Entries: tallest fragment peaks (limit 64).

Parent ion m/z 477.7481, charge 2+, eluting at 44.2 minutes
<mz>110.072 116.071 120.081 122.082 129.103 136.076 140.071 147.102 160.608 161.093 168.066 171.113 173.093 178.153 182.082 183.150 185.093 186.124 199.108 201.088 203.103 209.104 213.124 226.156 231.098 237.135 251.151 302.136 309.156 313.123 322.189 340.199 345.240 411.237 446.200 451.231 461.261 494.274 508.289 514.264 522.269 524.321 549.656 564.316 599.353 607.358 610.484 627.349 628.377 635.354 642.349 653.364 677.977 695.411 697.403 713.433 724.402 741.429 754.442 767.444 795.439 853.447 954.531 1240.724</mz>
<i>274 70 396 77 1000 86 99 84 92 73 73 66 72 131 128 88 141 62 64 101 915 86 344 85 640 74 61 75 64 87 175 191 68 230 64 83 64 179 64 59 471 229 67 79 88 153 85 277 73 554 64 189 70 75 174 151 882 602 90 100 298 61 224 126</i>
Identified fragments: a2 203.103, y7 724.402, b2 231.098, y6-H2O 635.354, imm. H 110.072, y4 411.237, y5 524.321, y3 340.199, y6 653.364, y3-H2O 322.189, internal-EIAH 451.231, b3 302.136, y8 853.447
Interpretation: TEAEIAHIA (near certain, 99%)
PTMs: none; Formula: C41H67N11O15; Calculated mass: 953.4818 Da; Error: -0.2 ppm; Matched intensity: 38%; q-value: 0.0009; Protein's organism: Homo sapiens; Residues the ladder does not order: H7-A9

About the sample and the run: Organism of origin: Homo sapiens. No protease digestion was performed before the peptides were measured. Instrument of acquisition: Orbitrap Fusion Lumos.